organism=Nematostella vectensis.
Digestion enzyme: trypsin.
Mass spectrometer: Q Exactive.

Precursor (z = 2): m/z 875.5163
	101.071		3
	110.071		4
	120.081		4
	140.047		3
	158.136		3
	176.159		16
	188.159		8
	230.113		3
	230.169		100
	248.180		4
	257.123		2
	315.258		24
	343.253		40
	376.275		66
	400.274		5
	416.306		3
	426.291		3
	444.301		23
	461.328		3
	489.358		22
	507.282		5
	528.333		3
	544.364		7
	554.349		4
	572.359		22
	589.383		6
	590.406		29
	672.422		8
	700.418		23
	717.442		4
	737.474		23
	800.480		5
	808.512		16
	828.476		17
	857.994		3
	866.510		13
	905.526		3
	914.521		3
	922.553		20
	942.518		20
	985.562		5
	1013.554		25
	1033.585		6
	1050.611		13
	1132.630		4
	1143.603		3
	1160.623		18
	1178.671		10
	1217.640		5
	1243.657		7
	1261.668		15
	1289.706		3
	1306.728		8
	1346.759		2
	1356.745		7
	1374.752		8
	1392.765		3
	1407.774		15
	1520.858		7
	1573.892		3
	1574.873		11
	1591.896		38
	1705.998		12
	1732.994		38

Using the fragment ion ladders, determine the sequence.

Precursor: m/z 875.5163; charge: 2+; neutral mass: 1749.018 Da.

y ladder as read from the C-terminus, with water plus a proton (19.018) as the base:
y1 376.275: +357.257 = K(+229.16)
y2 489.358: +113.083 = L/I
y3 590.406: +101.048 = T
y4 737.474: +147.068 = F
y5 808.512: +71.038 = A
y6 922.553: +114.041 = N
y7 1050.611: +128.058 = Q
y8 1178.671: +128.060 = Q
y9 1306.728: +128.057 = Q
y10 1407.774: +101.046 = T
Intact peptide (MH+) less the final y ion: 342.25 = L/I with the terminal +229.16

The b-ion series, read from the N-terminus, with a start of 1.007 (one proton):
b1 343.253: +342.246 = L/I with the terminal +229.16
b2 444.301: +101.048 = T
b3 572.359: +128.058 = Q
b4 700.418: +128.059 = Q
b5 828.476: +128.058 = Q
b6 942.518: +114.042 = N
b7 1013.554: +71.036 = A
b8 1160.623: +147.069 = F
b9 1261.668: +101.045 = T
b10 1374.752: +113.084 = L/I
Beyond the last b ion, up to the whole peptide (MH+, less water): 357.26 = K(+229.16)

Calculated mass 1749.019 Da; matched peptide [TMT6plex]-LTQQQNAFTIK[TMT6plex]. The mass differences alone cannot distinguish L from I.

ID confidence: 0.99
Labelled peaks:
- 376.275: y1
- 489.358: y2
- 590.406: y3
- 737.474: y4
- 808.512: y5
- 922.553: y6
- 1050.611: y7
- 1178.671: y8
- 1306.728: y9
- 1407.774: y10
- 343.253: b1
- 444.301: b2
- 572.359: b3
- 700.418: b4
- 828.476: b5
- 942.518: b6
- 1013.554: b7
- 1160.623: b8
- 1261.668: b9
- 1374.752: b10
- 905.526: y6-NH3
- 1033.585: y7-NH3
- 1289.706: y9-NH3
- 426.291: b2-H2O
- 554.349: b3-H2O
- 1143.603: b8-NH3
- 1243.657: b9-H2O
- 1356.745: b10-H2O
- 315.258: a1
- 416.306: a2
- 544.364: a3
- 672.422: a4
- 800.480: a5
- 914.521: a6
- 985.562: a7
- 1132.630: a8
- 1346.759: a10
- 866.510: p-H2O^2
- 230.113: int(TQ)
- 257.123: int(QQ)
- 101.071: imm Q
- 120.081: imm F
- 230.169: tag ion